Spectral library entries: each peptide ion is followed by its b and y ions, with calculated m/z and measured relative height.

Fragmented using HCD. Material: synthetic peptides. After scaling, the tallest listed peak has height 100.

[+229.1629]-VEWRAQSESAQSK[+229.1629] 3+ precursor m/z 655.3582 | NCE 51
329.239 66 b_1
376.276 40 y_1
400.734 9 b_4²⁺
436.253 2 b_5²⁺
458.281 100 b_2
463.308 38 y_2
500.282 2 b_6²⁺
591.366 10 y_3
608.320 4 b_8²⁺
644.361 20 b_3
651.836 3 b_9²⁺
662.403 11 y_4
749.435 6 y_5
800.462 3 b_4
871.499 4 b_5
878.478 2 y_6
965.510 3 y_7

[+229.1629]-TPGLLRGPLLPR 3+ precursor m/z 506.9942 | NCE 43
175.119 66 y_1
272.172 48 y_2
298.200 7 y_5²⁺
331.218 74 b_1
385.256 19 y_3
404.761 7 y_7²⁺
434.284 28 b_6²⁺
461.303 5 y_8²⁺
462.795 24 b_7²⁺
485.292 89 b_3
498.340 23 y_4
511.321 9 b_8²⁺
517.845 3 y_9²⁺
546.356 10 y_10²⁺
567.863 68 b_9²⁺
594.882 70 y_11²⁺
595.393 87 y_5
598.376 83 b_4
624.406 26 b_10²⁺
652.414 100 y_6
672.932 11 b_11²⁺
711.460 19 b_5
1091.705 3 y_10

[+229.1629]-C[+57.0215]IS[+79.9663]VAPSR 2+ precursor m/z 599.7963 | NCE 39
175.119 100 y_1
262.151 5 y_2
359.204 69 y_3
390.201 79 b_1
430.241 33 y_4
503.285 26 b_2
529.309 32 y_5
840.389 4 b_5

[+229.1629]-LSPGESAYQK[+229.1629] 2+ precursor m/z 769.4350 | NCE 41
343.254 100 b_1
376.276 56 y_1
430.286 73 b_2
504.334 41 y_2
527.339 1 b_3
554.795 1 y_8²⁺
584.361 8 b_4
667.398 37 y_3
713.403 21 b_5
738.435 18 y_4
800.435 20 b_6
825.467 27 y_5
871.472 17 b_7
954.509 7 y_6
1011.531 11 y_7
1034.536 9 b_8
1108.584 34 y_8
1162.594 5 b_9
1195.616 16 y_9

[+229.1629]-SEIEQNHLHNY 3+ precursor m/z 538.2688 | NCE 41
182.081 8 y_1
296.124 3 y_2
317.202 12 b_1
433.183 10 y_3
446.245 100 b_2
534.270 16 b_7²⁺
546.267 2 y_4
559.329 45 b_3
590.812 3 b_8²⁺
659.341 1 b_9²⁺
683.326 2 y_5
688.371 36 b_4
816.430 21 b_5
930.473 38 b_6
1067.532 4 b_7
1180.616 1 b_8

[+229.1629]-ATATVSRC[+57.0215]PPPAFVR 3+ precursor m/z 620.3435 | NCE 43
175.119 100 y_1
274.187 9 y_2
295.176 7 y_5²⁺
301.207 25 b_1
343.703 13 y_6²⁺
392.229 4 y_7²⁺
402.255 28 b_2
421.256 8 y_3
458.774 37 b_7²⁺
473.292 44 b_3
492.293 5 y_4
538.790 62 b_8²⁺
574.340 71 b_4
587.316 14 b_9²⁺
589.346 32 y_5
635.842 12 b_10²⁺
673.408 24 b_5
684.369 13 b_11²⁺
686.398 38 y_6
719.887 17 b_12²⁺
729.388 2 y_13²⁺
760.440 13 b_6
783.451 65 y_7
793.422 2 b_13²⁺
842.956 3 b_14²⁺
943.482 16 y_8

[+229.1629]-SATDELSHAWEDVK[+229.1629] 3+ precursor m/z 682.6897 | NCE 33
317.202 10 b_1
376.276 56 y_1
388.239 5 b_2
453.250 3 y_5²⁺
475.344 72 y_2
489.287 5 b_3
535.769 98 b_8²⁺
557.298 38 y_7²⁺
571.288 100 b_9²⁺
590.371 61 y_3
600.814 7 y_8²⁺
604.314 40 b_4
657.356 3 y_9²⁺
664.328 16 b_10²⁺
719.414 72 y_4
721.878 3 y_10²⁺
728.849 17 b_11²⁺
733.357 48 b_5
786.362 17 b_12²⁺
835.897 2 b_13²⁺
846.441 35 b_6
905.493 95 y_5
933.473 81 b_7
976.530 48 y_6
1070.532 2 b_8
1113.589 2 y_7

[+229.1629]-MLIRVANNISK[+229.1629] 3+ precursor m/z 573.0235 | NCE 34
361.211 14 b_1
372.244 20 b_4²⁺
376.276 30 y_1
421.778 3 b_5²⁺
457.296 6 b_6²⁺
463.308 100 y_2
474.295 18 b_2
514.318 15 b_7²⁺
565.846 3 y_8²⁺
571.339 39 b_8²⁺
576.392 31 y_3
587.379 14 b_3
622.388 16 y_9²⁺
627.881 19 b_9²⁺
671.397 7 b_10²⁺
678.930 33 y_10²⁺
690.435 12 y_4
804.478 11 y_5
875.515 8 y_6
974.583 5 y_7

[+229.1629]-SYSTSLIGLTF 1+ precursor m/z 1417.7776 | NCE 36
267.134 2 y_2
317.202 18 b_1
480.266 18 b_2
567.298 22 b_3
668.345 33 b_4
755.377 100 b_5
868.461 50 b_6
981.545 20 b_7
1038.567 23 b_8
1151.651 3 b_9

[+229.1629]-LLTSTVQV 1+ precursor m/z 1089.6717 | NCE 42
343.254 100 b_1
456.338 48 b_2
557.386 27 b_3
644.418 22 b_4
745.466 9 b_5

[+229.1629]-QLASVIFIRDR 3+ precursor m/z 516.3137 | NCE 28
120.081 4 imm F
175.119 63 y_1
280.169 2 y_4²⁺
290.146 5 y_2
353.703 5 y_5²⁺
358.229 5 b_1
410.245 7 y_6²⁺
446.247 1 y_3
459.780 2 y_7²⁺
471.313 4 b_2
503.296 3 y_8²⁺
538.814 4 y_9²⁺
559.331 4 y_4
595.356 9 y_10²⁺
629.382 20 b_4
686.911 100 b_10²⁺
706.399 7 y_5
728.450 19 b_5
819.484 2 y_6
841.534 6 b_6

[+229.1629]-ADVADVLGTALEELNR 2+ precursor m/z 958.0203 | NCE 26
175.119 14 y_1
289.162 4 y_2
301.207 17 b_1
402.246 11 y_3
416.234 69 b_2
515.303 26 b_3
531.289 24 y_4
586.340 23 b_4
660.331 4 y_5
701.367 100 b_5
773.415 5 y_6
800.435 28 b_6
844.452 9 y_7
913.519 36 b_7
945.500 10 y_8
970.541 7 b_8
1002.521 30 y_9
1071.588 13 b_9
1115.605 28 y_10
1142.625 11 b_10
1214.674 64 y_11
1255.710 6 b_11
1329.701 15 y_12
1400.738 26 y_13
1499.806 34 y_14
1513.795 8 b_13
1614.833 8 y_15

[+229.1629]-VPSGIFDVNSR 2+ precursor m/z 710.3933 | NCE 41
175.119 31 y_1
262.151 12 y_2
329.239 70 b_1
376.194 13 y_3
426.291 2 b_2
475.262 100 y_4
513.323 4 b_3
570.345 22 b_4
590.289 9 y_5
683.429 17 b_5
737.358 9 y_6
830.497 1 b_6
850.442 2 y_7
907.463 7 y_8
945.524 14 b_7
994.495 11 y_9
1091.548 53 y_10